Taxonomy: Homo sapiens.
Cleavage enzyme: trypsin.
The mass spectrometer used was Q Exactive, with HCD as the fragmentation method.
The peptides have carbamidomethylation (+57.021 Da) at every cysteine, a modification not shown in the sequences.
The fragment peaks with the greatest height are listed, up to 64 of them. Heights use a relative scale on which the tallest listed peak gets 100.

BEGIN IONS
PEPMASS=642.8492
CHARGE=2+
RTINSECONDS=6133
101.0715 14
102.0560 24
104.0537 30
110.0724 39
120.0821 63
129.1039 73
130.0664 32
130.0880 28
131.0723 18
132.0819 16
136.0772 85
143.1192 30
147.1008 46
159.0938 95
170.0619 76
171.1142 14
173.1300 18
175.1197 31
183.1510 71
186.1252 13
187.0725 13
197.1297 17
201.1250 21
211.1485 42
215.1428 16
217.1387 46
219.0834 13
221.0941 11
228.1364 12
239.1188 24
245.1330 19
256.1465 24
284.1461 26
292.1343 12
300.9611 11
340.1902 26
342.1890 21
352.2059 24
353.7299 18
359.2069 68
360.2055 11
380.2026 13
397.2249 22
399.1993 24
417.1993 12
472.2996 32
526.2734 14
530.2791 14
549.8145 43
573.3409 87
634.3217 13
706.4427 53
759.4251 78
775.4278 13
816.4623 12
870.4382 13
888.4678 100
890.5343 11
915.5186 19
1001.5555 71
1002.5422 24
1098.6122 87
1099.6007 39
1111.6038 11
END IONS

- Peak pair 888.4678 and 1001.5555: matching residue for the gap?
  The step is 113.0877; leucine or isoleucine (L/I) has residue mass 113.0841 and matches it.

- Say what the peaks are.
  175.1197 y1; 359.2069 y3; 472.2996 y4; 573.3409 y5; 759.4251 y6; 888.4678 y7; 1001.5555 y8; 1098.6122 y9; 549.8145 y9^2; 284.1461 b2; 397.2249 b3; 526.2734 b4; 256.1465 a2; 340.1902 int(PLE); 102.0560 imm E; 159.0938 imm W

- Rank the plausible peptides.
  1) WPLEWTIPSR - 99%

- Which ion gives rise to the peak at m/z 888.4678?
  The peak at m/z 888.4678 is assigned to y7, which represents the last 7 residues (EWTIPSR), charge 1+.

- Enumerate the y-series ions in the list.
  y1, y3, y4, y5, y6, y7, y8 and y9.

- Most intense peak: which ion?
  m/z 888.4678, ion y7, the last 7 residues (EWTIPSR), charge 1+.